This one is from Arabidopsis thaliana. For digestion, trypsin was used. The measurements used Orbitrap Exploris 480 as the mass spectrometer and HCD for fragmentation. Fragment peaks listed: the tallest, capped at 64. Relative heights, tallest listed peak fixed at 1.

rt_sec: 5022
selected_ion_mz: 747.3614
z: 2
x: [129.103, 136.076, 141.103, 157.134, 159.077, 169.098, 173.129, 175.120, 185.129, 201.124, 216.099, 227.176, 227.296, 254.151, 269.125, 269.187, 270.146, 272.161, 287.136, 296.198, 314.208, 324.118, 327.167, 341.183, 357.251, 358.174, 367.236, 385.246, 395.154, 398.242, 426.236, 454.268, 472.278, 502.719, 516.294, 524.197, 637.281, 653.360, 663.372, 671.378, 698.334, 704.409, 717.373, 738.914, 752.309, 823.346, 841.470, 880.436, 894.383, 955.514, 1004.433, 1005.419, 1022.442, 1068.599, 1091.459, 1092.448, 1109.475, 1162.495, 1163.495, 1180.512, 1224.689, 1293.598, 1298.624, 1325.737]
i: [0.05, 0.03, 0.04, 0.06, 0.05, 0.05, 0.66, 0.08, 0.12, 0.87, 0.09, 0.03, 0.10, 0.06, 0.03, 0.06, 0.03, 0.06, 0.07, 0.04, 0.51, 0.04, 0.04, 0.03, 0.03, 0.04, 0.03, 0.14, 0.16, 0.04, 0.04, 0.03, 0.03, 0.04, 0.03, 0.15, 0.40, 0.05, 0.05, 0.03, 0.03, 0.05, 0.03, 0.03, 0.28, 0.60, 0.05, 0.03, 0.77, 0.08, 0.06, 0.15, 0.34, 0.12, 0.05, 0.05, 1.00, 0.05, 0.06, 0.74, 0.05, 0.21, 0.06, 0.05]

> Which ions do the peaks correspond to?
- 1109.48: y10
- 201.12: b2
- 894.38: y8
- 1180.51: y11
- 173.13: a2
- 823.35: y7
- 314.21: b3
- 637.28: y5
- 1022.44: y9
- 752.31: y6
- 1293.60: y12
- 395.15: y3
- 524.20: y4
- 1005.42: y9-NH3
- 385.25: b4
- 185.13: LA internal
- 216.10: SQ internal
- 175.12: y1
- 287.14: ASQ internal
- 254.15: LAS-H2O internal
- 272.16: LAS internal
- 157.13: LA-CO internal
- 1163.50: y11-NH3
- 1004.43: y9-H2O
- 1091.46: y10-H2O
- 159.08: AS internal
- 1162.50: y11-H2O
- 653.36: b7-H2O
- 1092.45: y10-NH3
- 296.20: b3-H2O
- 358.17: ASQA internal
- 324.12: y2
- 502.72: y9-H2O++
- 367.24: b4-H2O
- 357.25: a4
- 454.27: b5-H2O
- 269.13: ASQ-H2O internal
- 472.28: b5
- 671.38: b7
- 227.18: LL internal

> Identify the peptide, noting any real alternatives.
SLLASQAADIEAC[+45.9877]R
Match probability: 99%
Runners-up: none in contention